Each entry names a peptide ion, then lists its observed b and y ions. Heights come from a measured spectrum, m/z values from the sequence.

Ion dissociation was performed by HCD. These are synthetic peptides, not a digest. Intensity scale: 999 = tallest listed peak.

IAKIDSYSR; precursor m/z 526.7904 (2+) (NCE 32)
175.119 ... 90 = y1
185.128 ... 110 = b2
262.151 ... 20 = y2
313.223 ... 110 = b3
425.214 ... 40 = y3
426.307 ... 140 = b4
434.730 ... 729 = y7++
470.248 ... 450 = y8++
512.246 ... 360 = y4
541.334 ... 30 = b5
627.273 ... 809 = y5
740.357 ... 999 = y6
868.452 ... 330 = y7
939.489 ... 170 = y8

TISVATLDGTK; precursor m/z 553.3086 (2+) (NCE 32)
147.113 ... 30 = y1
215.139 ... 330 = b2
248.160 ... 10 = y2
302.171 ... 80 = b3
305.182 ... 180 = y3
420.209 ... 100 = y4
533.293 ... 70 = y5
634.341 ... 150 = y6
705.378 ... 350 = y7
804.446 ... 110 = y8
891.478 ... 999 = y9

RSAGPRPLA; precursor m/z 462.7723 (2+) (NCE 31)
203.139 ... 53 = y2
244.140 ... 64 = b2
300.192 ... 340 = y3
313.180 ... 999 = b6++
315.178 ... 106 = b3
361.706 ... 64 = b7++
372.199 ... 330 = b4
418.248 ... 340 = b8++
469.252 ... 96 = b5
553.346 ... 96 = y5
610.367 ... 170 = y6
625.353 ... 96 = b6
681.404 ... 276 = y7
768.436 ... 574 = y8

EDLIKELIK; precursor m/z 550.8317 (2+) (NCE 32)
147.113 ... 999 = y1
245.077 ... 749 = b2
260.197 ... 260 = y2
315.713 ... 20 = y5++
358.161 ... 509 = b3
372.255 ... 100 = y6++
373.281 ... 190 = y3
428.797 ... 490 = y7++
471.245 ... 80 = b4
486.310 ... 310 = y8++
502.324 ... 270 = y4
599.340 ... 30 = b5
630.419 ... 669 = y5
728.383 ... 110 = b6
743.503 ... 340 = y6
841.467 ... 170 = b7
856.587 ... 140 = y7
954.551 ... 50 = b8
971.614 ... 40 = y8

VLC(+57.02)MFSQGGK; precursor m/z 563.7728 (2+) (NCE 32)
147.113 ... 40 = y1
204.134 ... 30 = y2
213.160 ... 250 = b2
261.156 ... 130 = y3
373.190 ... 190 = b3
389.214 ... 90 = y4
457.697 ... 150 = y8++
476.246 ... 330 = y5
514.239 ... 50 = y9++
623.315 ... 519 = y6
754.355 ... 539 = y7
914.386 ... 999 = y8
1027.470 ... 120 = y9

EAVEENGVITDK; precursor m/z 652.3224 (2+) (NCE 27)
147.113 ... 90 = y1
201.087 ... 849 = b2
262.140 ... 200 = y2
300.155 ... 240 = b3
363.187 ... 739 = y3
373.706 ... 10 = y7++
429.198 ... 110 = b4
476.271 ... 549 = y4
502.748 ... 80 = y9++
552.283 ... 260 = y10++
558.241 ... 50 = b5
587.801 ... 20 = y11++
632.361 ... 360 = y6
672.284 ... 20 = b6
746.404 ... 619 = y7
828.373 ... 30 = b8
875.447 ... 779 = y8
941.457 ... 20 = b9
1004.490 ... 999 = y9
1103.558 ... 430 = y10
1174.595 ... 20 = y11

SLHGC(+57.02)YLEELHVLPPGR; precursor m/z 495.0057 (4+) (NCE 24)
213.627 ... 60 = y4++
329.193 ... 100 = y3
338.182 ... 10 = b3
359.652 ... 90 = b6++
388.232 ... 100 = y7++
416.195 ... 50 = b7++
420.575 ... 20 = y11+++
426.246 ... 390 = y4
444.774 ... 90 = y8++
480.716 ... 20 = b8++
509.296 ... 140 = y9++
539.330 ... 160 = y5
555.234 ... 90 = b5
573.817 ... 999 = y10++
592.966 ... 30 = y15+++
630.359 ... 260 = y11++
638.398 ... 90 = y6
670.309 ... 80 = b11++
711.891 ... 30 = y12++
718.298 ... 390 = b6
719.843 ... 120 = b12++
775.457 ... 30 = y7
776.385 ... 60 = b13++
831.382 ... 50 = b7

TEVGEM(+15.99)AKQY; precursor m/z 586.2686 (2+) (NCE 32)
182.081 ... 140 = y1
231.098 ... 999 = b2
310.140 ... 50 = y2
330.166 ... 60 = b3
438.235 ... 80 = y3
471.223 ... 60 = y8++
509.272 ... 80 = y4
656.307 ... 80 = y5
734.303 ... 20 = b7
785.350 ... 30 = y6
842.371 ... 320 = y7
862.398 ... 20 = b8
941.440 ... 270 = y8
990.456 ... 20 = b9

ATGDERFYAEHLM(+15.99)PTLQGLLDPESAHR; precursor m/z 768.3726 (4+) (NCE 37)
173.092 ... 20 = b2
175.119 ... 160 = y1
312.178 ... 40 = y2
348.675 ... 250 = y6++
383.215 ... 30 = y3
406.188 ... 30 = y7++
470.247 ... 250 = y4
579.263 ... 20 = b15+++
599.290 ... 150 = y5
630.284 ... 30 = b6
639.281 ... 160 = b11++
678.651 ... 20 = b18+++
695.823 ... 110 = b12++
696.342 ... 999 = y6
769.341 ... 290 = b13++
777.353 ... 10 = b7
811.369 ... 180 = y7
814.402 ... 20 = y21+++
868.391 ... 90 = b15++
924.453 ... 90 = y8
924.933 ... 40 = b16++
940.416 ... 20 = b8
988.962 ... 30 = b17++
1011.453 ... 30 = b9
1017.473 ... 80 = b18++
1037.537 ... 20 = y9
1074.015 ... 10 = b19++
1094.559 ... 30 = y10
1140.496 ... 90 = b10
1277.555 ... 50 = b11
1390.639 ... 60 = b12
1537.674 ... 50 = b13

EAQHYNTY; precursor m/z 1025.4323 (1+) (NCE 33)
329.146 ... 200 = b3
466.204 ... 999 = b4
629.268 ... 639 = b5
697.294 ... 470 = y5
743.311 ... 320 = b6
844.358 ... 190 = b7

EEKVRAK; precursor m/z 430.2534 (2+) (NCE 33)
147.113 ... 150 = y1
218.150 ... 80 = y2
237.163 ... 30 = y4++
259.092 ... 40 = b2
301.211 ... 260 = y5++
321.682 ... 50 = b5++
357.201 ... 420 = b6++
365.732 ... 110 = y6++
374.251 ... 430 = y3
473.319 ... 999 = y4
601.414 ... 709 = y5
642.357 ... 40 = b5
713.394 ... 240 = b6
730.457 ... 120 = y6

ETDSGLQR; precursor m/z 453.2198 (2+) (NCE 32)
175.119 ... 420 = y1
231.098 ... 50 = b2
280.661 ... 40 = y5++
303.178 ... 509 = y2
416.262 ... 300 = y3
473.283 ... 999 = y4
560.315 ... 739 = y5
675.342 ... 849 = y6
776.390 ... 50 = y7

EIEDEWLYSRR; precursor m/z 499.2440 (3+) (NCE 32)
175.119 ... 80 = y1
209.630 ... 10 = y3++
243.134 ... 30 = b2
291.161 ... 120 = y4++
347.703 ... 150 = y5++
418.252 ... 20 = y3
440.743 ... 320 = y6++
505.264 ... 460 = y7++
562.778 ... 599 = y8++
581.315 ... 30 = y4
627.299 ... 999 = y9++
683.841 ... 50 = y10++
694.399 ... 20 = y5